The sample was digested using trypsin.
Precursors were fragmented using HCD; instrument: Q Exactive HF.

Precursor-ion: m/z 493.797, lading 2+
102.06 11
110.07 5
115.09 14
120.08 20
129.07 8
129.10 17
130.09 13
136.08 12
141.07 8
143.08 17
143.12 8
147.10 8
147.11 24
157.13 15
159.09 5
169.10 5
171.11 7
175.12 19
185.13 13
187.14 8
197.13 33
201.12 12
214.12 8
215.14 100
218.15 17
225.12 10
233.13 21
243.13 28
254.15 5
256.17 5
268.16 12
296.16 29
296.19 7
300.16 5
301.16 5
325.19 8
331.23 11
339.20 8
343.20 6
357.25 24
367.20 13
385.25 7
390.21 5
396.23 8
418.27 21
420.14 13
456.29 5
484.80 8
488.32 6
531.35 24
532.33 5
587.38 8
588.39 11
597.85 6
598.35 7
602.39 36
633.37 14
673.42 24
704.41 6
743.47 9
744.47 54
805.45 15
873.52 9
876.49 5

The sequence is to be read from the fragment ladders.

Since the precursor at m/z 493.797 has charge 2+, its neutral mass is 985.579 Da.

y ions read from the C-terminal end; the starting point is water plus a proton (19.018):
y1 147.11: +128.09 = K
y2 218.15: +71.04 = A
y3 331.23: +113.08 = L/I
y4 418.27: +87.04 = S
y5 531.35: +113.08 = L/I
y6 602.39: +71.04 = A
y7 673.42: +71.03 = A
Delta (MH+ - last y): 313.17 = an open gap

Partial sequence: <gap 313.17>AALSLAK. Leu and Ile weigh the same, so both are written L.

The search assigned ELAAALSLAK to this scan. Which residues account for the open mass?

313.17 Da is ELA, whose residues add up to 313.164.
Calculated mass 985.581 Da; observed 985.579 Da.

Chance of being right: 99%
Interpreted peaks:
147.11  y1
218.15  y2
331.23  y3
418.27  y4
531.35  y5
602.39  y6
673.42  y7
243.13  b2
129.10  y1-H2O
130.09  y1-NH3
201.12  y2-NH3
225.12  b2-H2O
296.16  b3-H2O
367.20  b4-H2O
102.06  a1
215.14  a2
115.09  int AA-CO
143.08  int AA
157.13  int LA-CO
185.13  int LA
214.12  int AAA
256.17  int LAA
343.20  int AALS